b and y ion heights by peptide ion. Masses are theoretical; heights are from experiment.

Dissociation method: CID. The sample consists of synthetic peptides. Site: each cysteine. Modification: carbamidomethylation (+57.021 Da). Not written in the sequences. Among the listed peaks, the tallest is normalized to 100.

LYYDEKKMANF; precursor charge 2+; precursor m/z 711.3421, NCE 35
277.1547 (3%) <b2+>;
280.1292 (5%) <y2+>;
351.1663 (3%) <y3+>;
434.2233 (1%) <y7++>;
440.2180 (3%) <b3+>;
482.2068 (5%) <y4+>;
536.2626 (6%) <b8++>;
555.2449 (5%) <b4+>;
571.7812 (49%) <b9++>;
573.2684 (1%) <y9++>;
610.3018 (7%) <y5+>;
628.8026 (100%) <b10++>;
684.2875 (11%) <b5+>;
738.3967 (1%) <y6+>;
812.3825 (1%) <b6+>;
940.4775 (2%) <b7+>;
982.4662 (1%) <y8+>;
1071.5179 (4%) <b8+>;
1142.5551 (9%) <b9+>;
1145.5295 (1%) <y9+>;
1256.5980 (1%) <b10+>;
1308.5929 (1%) <y10+>

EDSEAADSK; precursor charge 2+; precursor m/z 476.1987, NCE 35
147.1128 (10%) <y1+>;
234.1448 (26%) <y2+>;
245.0768 (21%) <b2+>;
246.1266 (12%) <y5++>;
332.1089 (3%) <b3+>;
349.1718 (66%) <y3+>;
354.1639 (19%) <y7++>;
420.2089 (100%) <y4+>;
461.1514 (48%) <b4+>;
491.2460 (75%) <y5+>;
532.1885 (13%) <b5+>;
603.2256 (6%) <b6+>;
620.2886 (15%) <y6+>;
707.3206 (53%) <y7+>;
718.2526 (7%) <b7+>;
805.2846 (17%) <b8+>;
822.3476 (6%) <y8+>

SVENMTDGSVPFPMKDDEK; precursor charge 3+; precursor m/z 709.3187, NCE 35
253.6083 (1%) <y4++>;
276.1554 (2%) <y2+>;
316.1503 (3%) <b3+>;
317.6558 (1%) <y5++>;
383.1760 (1%) <y6++>;
391.1823 (1%) <y3+>;
430.1932 (2%) <b4+>;
431.7024 (2%) <y7++>;
505.2366 (2%) <y8++>;
506.2093 (1%) <y4+>;
553.7630 (12%) <y9++>;
561.2337 (7%) <b5+>;
603.2972 (5%) <y10++>;
634.3043 (1%) <y5+>;
646.8132 (3%) <y11++>;
662.2814 (2%) <b6+>;
675.3239 (14%) <y12++>;
732.8374 (12%) <y13++>;
765.3447 (1%) <y6+>;
777.3083 (1%) <b7+>;
783.3613 (46%) <y14++>;
834.3298 (1%) <b8+>;
848.8815 (14%) <y15++>;
862.3975 (2%) <y7+>;
868.3869 (1%) <b16++>;
905.9030 (31%) <y16++>;
921.3618 (2%) <b9+>;
925.9004 (4%) <b17++>;
970.4243 (100%) <y17++>;
990.4217 (1%) <b18++>;
1009.4659 (1%) <y8+>;
1019.9584 (1%) <y18++>;
1020.4302 (1%) <b10+>;
1106.5187 (1%) <y9+>;
1117.4830 (1%) <b11+>;
1205.5870 (1%) <y10+>;
1264.5514 (1%) <b12+>;
1292.6191 (1%) <y11+>;
1349.6406 (1%) <y12+>;
1492.6447 (1%) <b14+>;
1565.7152 (1%) <y14+>

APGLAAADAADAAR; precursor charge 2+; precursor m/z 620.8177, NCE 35
169.0972 (1%) <b2+>;
175.1190 (1%) <y1+>;
226.1186 (8%) <b3+>;
246.1561 (2%) <y2+>;
317.1932 (17%) <y3+>;
339.2027 (27%) <b4+>;
345.1643 (1%) <y7++>;
380.6828 (1%) <y8++>;
410.2398 (29%) <b5+>;
416.2014 (1%) <y9++>;
432.2201 (11%) <y4+>;
451.7200 (1%) <y10++>;
481.2769 (28%) <b6+>;
503.2572 (17%) <y5+>;
508.2620 (1%) <y11++>;
536.7727 (2%) <y12++>;
552.3140 (18%) <b7+>;
574.2944 (32%) <y6+>;
585.2991 (38%) <y13++>;
667.3409 (12%) <b8+>;
689.3213 (50%) <y7+>;
738.3781 (7%) <b9+>;
760.3584 (75%) <y8+>;
809.4152 (5%) <b10+>;
831.3955 (100%) <y9+>;
902.4326 (100%) <y10+>;
924.4421 (13%) <b11+>;
995.4792 (2%) <b12+>;
1015.5167 (5%) <y11+>;
1066.5164 (2%) <b13+>;
1072.5382 (17%) <y12+>;
1169.5909 (1%) <y13+>

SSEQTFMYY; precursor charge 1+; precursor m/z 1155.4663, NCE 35
345.1445 (2%) <y2+>;
432.1725 (2%) <b4+>;
476.1850 (1%) <y3+>;
533.2202 (4%) <b5+>;
623.2534 (3%) <y4+>;
680.2886 (14%) <b6+>;
724.3011 (4%) <y5+>;
811.3291 (34%) <b7+>;
852.3597 (3%) <y6+>;
974.3924 (100%) <b8+>;
981.4022 (2%) <y7+>

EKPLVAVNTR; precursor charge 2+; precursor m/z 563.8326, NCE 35
175.1190 (1%) <y1+>;
258.1448 (2%) <b2+>;
276.1666 (1%) <y2+>;
284.1787 (1%) <b5++>;
319.6972 (1%) <b6++>;
330.1954 (1%) <y6++>;
355.1976 (1%) <b3+>;
369.2314 (1%) <b7++>;
390.2096 (4%) <y3+>;
426.2529 (1%) <b8++>;
435.2638 (31%) <y8++>;
468.2816 (2%) <b4+>;
476.7767 (1%) <b9++>;
489.2780 (7%) <y4+>;
499.3113 (6%) <y9++>;
560.3151 (3%) <y5+>;
567.3501 (1%) <b5+>;
638.3872 (2%) <b6+>;
659.3835 (11%) <y6+>;
737.4556 (1%) <b7+>;
772.4676 (3%) <y7+>;
851.4985 (1%) <b8+>;
869.5203 (100%) <y8+>;
952.5462 (1%) <b9+>

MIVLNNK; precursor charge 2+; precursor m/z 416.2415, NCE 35
147.1128 (1%) <y1+>;
244.6450 (1%) <y4++>;
245.1318 (37%) <b2+>;
261.1557 (1%) <y2+>;
294.1792 (1%) <y5++>;
344.2002 (8%) <b3+>;
350.7213 (1%) <y6++>;
375.1987 (5%) <y3+>;
457.2843 (2%) <b4+>;
488.2827 (16%) <y4+>;
571.3272 (1%) <b5+>;
587.3511 (100%) <y5+>;
685.3702 (1%) <b6+>;
700.4352 (8%) <y6+>

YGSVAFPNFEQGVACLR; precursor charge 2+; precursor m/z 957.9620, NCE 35
288.2030 (1%) <y2+>;
308.1241 (1%) <b3+>;
407.1925 (1%) <b4+>;
448.2337 (3%) <y3+>;
478.2296 (2%) <b5+>;
519.2708 (9%) <y4+>;
540.2687 (1%) <y9++>;
597.2902 (3%) <y10++>;
618.3392 (1%) <y5+>;
625.2980 (6%) <b6+>;
645.8166 (7%) <y11++>;
675.3607 (6%) <y6+>;
719.3508 (13%) <y12++>;
722.3508 (1%) <b7+>;
754.8694 (3%) <y13++>;
803.4193 (5%) <y7+>;
804.4036 (4%) <y14++>;
836.3937 (1%) <b8+>;
847.9196 (1%) <y15++>;
876.4303 (1%) <y16++>;
932.4619 (7%) <y8+>;
983.4622 (1%) <b9+>;
1079.5303 (3%) <y9+>;
1112.5048 (2%) <b10+>;
1193.5731 (4%) <y10+>;
1240.5634 (2%) <b11+>;
1290.6260 (100%) <y11+>;
1297.5848 (1%) <b12+>;
1396.6532 (4%) <b13+>;
1437.6943 (20%) <y12+>;
1467.6903 (2%) <b14+>;
1508.7314 (8%) <y13+>;
1607.7999 (1%) <y14+>;
1627.7209 (1%) <b15+>;
1740.8051 (1%) <b16+>;
1751.8534 (1%) <y16+>

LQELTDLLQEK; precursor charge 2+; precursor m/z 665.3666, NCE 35
242.1499 (29%) <b2+>;
276.1554 (3%) <y2+>;
371.1925 (20%) <b3+>;
373.2082 (1%) <y6++>;
404.2140 (14%) <y3+>;
484.2766 (14%) <b4+>;
517.2980 (18%) <y4+>;
544.7953 (1%) <y9++>;
585.3243 (7%) <b5+>;
608.8246 (6%) <y10++>;
630.3821 (12%) <y5+>;
700.3512 (8%) <b6+>;
745.4091 (24%) <y6+>;
813.4352 (9%) <b7+>;
846.4567 (52%) <y7+>;
926.5193 (16%) <b8+>;
959.5408 (34%) <y8+>;
1054.5779 (7%) <b9+>;
1088.5834 (100%) <y9+>;
1183.6205 (4%) <b10+>;
1216.6420 (1%) <y10+>

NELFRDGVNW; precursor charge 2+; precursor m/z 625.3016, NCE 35
205.0972 (19%) <y1+>;
244.0928 (30%) <b2+>;
319.1401 (53%) <y2+>;
357.1768 (58%) <b3+>;
418.2085 (4%) <y3+>;
447.2169 (1%) <y7++>;
466.2352 (3%) <b8++>;
475.2299 (4%) <y4+>;
503.7589 (36%) <y8++>;
504.2453 (36%) <b4+>;
523.2567 (46%) <b9++>;
568.2802 (5%) <y9++>;
590.2569 (20%) <y5+>;
660.3464 (29%) <b5+>;
746.3580 (50%) <y6+>;
775.3734 (11%) <b6+>;
832.3948 (7%) <b7+>;
893.4265 (86%) <y7+>;
931.4632 (100%) <b8+>;
1006.5105 (68%) <y8+>;
1045.5061 (58%) <b9+>;
1135.5531 (1%) <y9+>

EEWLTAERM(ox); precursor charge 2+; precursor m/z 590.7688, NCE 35
166.0532 (1%) <y1+>;
259.0925 (5%) <b2+>;
312.1445 (1%) <y5++>;
322.1544 (13%) <y2+>;
445.1718 (10%) <b3+>;
451.1969 (26%) <y3+>;
461.7262 (16%) <y7++>;
508.2458 (1%) <b8++>;
522.2341 (53%) <y4+>;
526.2475 (4%) <y8++>;
558.2559 (13%) <b4+>;
623.2817 (100%) <y5+>;
659.3035 (6%) <b5+>;
730.3406 (4%) <b6+>;
736.3658 (24%) <y6+>;
859.3832 (3%) <b7+>;
922.4451 (14%) <y7+>;
1015.4843 (9%) <b8+>;
1051.4877 (1%) <y8+>

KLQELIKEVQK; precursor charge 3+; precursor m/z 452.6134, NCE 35
138.0893 (1%) <y2++>;
147.1128 (48%) <y1+>;
242.1863 (26%) <b2+>;
250.1474 (1%) <b4++>;
252.1448 (1%) <y4++>;
275.1714 (8%) <y2+>;
306.6894 (2%) <b5++>;
316.1923 (39%) <y5++>;
363.2314 (2%) <b6++>;
370.2449 (7%) <b3+>;
372.7343 (18%) <y6++>;
374.2398 (40%) <y3+>;
427.2789 (5%) <b7++>;
429.2764 (100%) <y7++>;
491.8002 (13%) <b8++>;
493.7977 (19%) <y8++>;
499.2875 (28%) <b4+>;
503.2824 (83%) <y4+>;
541.3344 (26%) <b9++>;
557.8270 (92%) <y9++>;
605.3637 (22%) <b10++>;
612.3715 (39%) <b5+>;
631.3774 (83%) <y5+>;
725.4556 (54%) <b6+>;
744.4614 (20%) <y6+>;
853.5505 (4%) <b7+>;
857.5455 (7%) <y7+>;
982.5931 (1%) <b8+>;
986.5881 (11%) <y8+>;
1081.6616 (6%) <b9+>;
1114.6466 (1%) <y9+>